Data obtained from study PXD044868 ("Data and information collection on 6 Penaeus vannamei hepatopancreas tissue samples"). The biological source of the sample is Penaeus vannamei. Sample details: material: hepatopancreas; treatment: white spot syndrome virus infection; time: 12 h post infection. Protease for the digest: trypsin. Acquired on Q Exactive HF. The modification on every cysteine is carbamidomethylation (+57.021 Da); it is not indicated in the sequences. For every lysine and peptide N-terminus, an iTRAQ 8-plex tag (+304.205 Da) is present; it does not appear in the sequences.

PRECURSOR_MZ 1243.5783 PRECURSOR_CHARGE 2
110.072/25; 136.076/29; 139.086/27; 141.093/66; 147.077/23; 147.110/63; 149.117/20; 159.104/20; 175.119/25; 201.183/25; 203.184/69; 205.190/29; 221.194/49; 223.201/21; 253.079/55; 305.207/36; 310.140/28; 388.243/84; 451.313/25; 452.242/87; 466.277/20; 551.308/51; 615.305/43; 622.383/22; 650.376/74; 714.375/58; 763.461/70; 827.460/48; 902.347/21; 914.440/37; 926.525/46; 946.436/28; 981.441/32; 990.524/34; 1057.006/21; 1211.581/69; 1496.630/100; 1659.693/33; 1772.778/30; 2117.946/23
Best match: M(ox)YVLYPSSEDRDDWVYQ
Estimated confidence: near certain
Alternative assignments: none close
Mass error: +0.2 ppm
Bonds covered: 9 of 16
Taxon: Penaeus vannamei
Measured neutral mass: 2485.142 Da
Order not fixed by the main ion series: P6-D10, R11-D13, W14-V15
Peaks accounted for:
110.072/25 <n/a>; 136.076/29 <imm(Y)>; 139.086/27 <n/a>; 141.093/66 <n/a>; 147.077/23 <y1>; 147.110/63 <n/a>; 149.117/20 <n/a>; 159.104/20 <n/a>; 175.119/25 <n/a>; 201.183/25 <n/a>; 203.184/69 <n/a>; 205.190/29 <n/a>; 221.194/49 <n/a>; 223.201/21 <n/a>; 253.079/55 <n/a>; 305.207/36 <n/a>; 310.140/28 <y2>; 388.243/84 <n/a>; 451.313/25 <n/a>; 452.242/87 <b1>; 466.277/20 <n/a>; 551.308/51 <b2-CH4SO>; 615.305/43 <b2>; 622.383/22 <n/a>; 650.376/74 <b3-CH4SO>; 714.375/58 <b3>; 763.461/70 <b4-CH4SO>; 827.460/48 <b4>; 902.347/21 <n/a>; 914.440/37 <n/a>; 926.525/46 <b5-CH4SO>; 946.436/28 <b13^2>; 981.441/32 <y7>; 990.524/34 <b5>; 1057.006/21 <n/a>; 1211.581/69 <parent-CH4SO^2>; 1496.630/100 <y12>; 1659.693/33 <y13>; 1772.778/30 <y14>; 2117.946/23 <n/a>